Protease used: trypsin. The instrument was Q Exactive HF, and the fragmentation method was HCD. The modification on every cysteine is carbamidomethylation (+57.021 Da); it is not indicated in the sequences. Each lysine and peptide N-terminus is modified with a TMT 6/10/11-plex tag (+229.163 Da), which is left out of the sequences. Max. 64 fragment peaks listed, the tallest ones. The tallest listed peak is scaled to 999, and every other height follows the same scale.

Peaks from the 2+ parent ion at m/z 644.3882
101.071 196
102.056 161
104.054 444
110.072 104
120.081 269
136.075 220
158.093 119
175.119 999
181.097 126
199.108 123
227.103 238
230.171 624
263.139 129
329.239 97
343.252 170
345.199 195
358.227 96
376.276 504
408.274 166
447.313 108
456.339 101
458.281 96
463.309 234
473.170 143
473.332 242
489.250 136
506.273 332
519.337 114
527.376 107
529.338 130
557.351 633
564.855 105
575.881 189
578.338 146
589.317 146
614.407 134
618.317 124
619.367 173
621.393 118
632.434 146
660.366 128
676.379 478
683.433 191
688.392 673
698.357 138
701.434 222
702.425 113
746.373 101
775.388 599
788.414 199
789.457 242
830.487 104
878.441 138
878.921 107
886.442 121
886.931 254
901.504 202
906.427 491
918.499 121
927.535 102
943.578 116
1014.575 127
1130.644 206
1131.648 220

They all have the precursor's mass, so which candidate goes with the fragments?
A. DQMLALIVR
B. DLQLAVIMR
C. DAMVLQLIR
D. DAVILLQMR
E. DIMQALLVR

Candidate E, DIMQALLVR.

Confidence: firm
Identified fragments: 175.119 is y1, 830.487 is y7, 943.578 is y8, 345.199 is b1, 458.281 is b2, 589.317 is b3, 788.414 is b5, 901.504 is b6, 1014.575 is b7, 158.093 is y1-NH3, 101.071 is Imm-Q, 104.054 is Imm-M, 230.171 is cleaved tag